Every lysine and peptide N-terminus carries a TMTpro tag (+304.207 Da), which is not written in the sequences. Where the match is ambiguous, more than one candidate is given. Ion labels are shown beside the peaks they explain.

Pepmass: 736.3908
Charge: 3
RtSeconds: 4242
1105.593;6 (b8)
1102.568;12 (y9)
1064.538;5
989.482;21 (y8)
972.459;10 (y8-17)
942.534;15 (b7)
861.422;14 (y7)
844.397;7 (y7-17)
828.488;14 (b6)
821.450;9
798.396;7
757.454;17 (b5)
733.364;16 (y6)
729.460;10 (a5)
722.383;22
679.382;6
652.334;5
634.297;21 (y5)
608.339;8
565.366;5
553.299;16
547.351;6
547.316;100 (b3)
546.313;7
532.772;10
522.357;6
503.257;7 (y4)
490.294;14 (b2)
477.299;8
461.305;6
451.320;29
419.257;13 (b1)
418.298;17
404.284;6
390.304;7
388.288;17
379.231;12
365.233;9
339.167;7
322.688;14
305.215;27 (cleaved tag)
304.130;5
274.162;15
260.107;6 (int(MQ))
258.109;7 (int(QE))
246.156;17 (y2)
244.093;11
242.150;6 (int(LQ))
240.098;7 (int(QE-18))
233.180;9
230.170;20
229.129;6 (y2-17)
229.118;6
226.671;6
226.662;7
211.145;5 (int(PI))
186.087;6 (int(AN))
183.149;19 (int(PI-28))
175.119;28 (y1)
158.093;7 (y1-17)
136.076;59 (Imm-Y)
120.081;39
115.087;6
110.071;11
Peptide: NAGPIANYLQQVMQEAR
Confidence in the match: 0.99
Modifications: only the fixed ones
Formula: C89[13C]7H156N26[15N]2O29S
Calculated mass: 2206.1489 Da
Matched intensity: 56%
Backbone bonds with an ion: 14 of 16
Taxon: Homo sapiens
Measured neutral mass: 2206.151 Da

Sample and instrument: The sample derives from Homo sapiens. The sample: strain: LNCaP; material: nuclear lysate. Protease: trypsin. Spectra from Orbitrap Exploris 480, fragmentation method HCD.